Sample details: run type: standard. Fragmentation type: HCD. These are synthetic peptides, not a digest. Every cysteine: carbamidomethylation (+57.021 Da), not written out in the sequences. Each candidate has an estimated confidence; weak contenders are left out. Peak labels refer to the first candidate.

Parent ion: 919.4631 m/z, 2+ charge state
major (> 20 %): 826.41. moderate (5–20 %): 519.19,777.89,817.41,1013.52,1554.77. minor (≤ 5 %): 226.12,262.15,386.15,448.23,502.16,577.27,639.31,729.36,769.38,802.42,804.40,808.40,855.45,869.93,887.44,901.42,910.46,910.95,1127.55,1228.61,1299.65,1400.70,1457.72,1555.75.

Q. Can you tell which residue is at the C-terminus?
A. It is arginine (R).

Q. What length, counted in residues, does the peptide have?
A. The peptide has 17 residues.

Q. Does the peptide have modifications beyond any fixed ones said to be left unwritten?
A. Nope.

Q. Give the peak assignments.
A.
262.15 → y2
448.23 → y3
577.27 → y4
802.42 → y6
1013.52 → y8
1127.55 → y9
1228.61 → y10
1299.65 → y11
1400.70 → y12
1457.72 → y13
729.36 → y13++
1554.77 → y14
777.89 → y14++
826.41 → y15++
869.93 → y16++
769.38 → y14-NH3++
817.41 → y15-H2O++
910.46 → p-H2O++
910.95 → p-NH3++

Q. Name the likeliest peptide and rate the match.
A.
* VSPPGTATNPNPKEWSR 99%